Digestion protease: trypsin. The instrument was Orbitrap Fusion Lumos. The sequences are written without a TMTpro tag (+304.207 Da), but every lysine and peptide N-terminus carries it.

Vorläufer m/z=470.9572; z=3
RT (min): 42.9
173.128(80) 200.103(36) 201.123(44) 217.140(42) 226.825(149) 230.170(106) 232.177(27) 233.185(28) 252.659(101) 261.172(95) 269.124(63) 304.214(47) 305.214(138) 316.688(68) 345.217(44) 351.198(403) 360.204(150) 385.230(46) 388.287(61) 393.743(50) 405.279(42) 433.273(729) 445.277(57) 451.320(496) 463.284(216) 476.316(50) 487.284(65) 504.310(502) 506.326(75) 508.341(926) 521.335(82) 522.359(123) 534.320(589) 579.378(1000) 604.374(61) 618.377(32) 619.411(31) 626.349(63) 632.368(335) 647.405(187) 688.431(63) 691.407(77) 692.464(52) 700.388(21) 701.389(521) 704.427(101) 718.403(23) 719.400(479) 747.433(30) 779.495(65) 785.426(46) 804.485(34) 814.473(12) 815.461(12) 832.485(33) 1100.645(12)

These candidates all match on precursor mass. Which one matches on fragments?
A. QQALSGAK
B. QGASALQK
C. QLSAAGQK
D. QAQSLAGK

Candidate D.

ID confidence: 99%
Peak labels: {"173.128": "int SL-CO", "200.103": "int AQ", "201.123": "int SL", "305.214": "cleaved tag", "405.279": "a1", "433.273": "b1", "445.277": "y6-H2O++", "451.320": "y1", "476.316": "a2", "487.284": "b2-NH3", "504.310": "b2", "508.341": "y2", "579.378": "y3", "604.374": "a3", "632.368": "b3", "691.407": "a4", "692.464": "y4", "701.389": "b4-H2O", "719.400": "b4", "779.495": "y5", "804.485": "a5", "814.473": "b5-H2O", "815.461": "b5-NH3", "832.485": "b5"}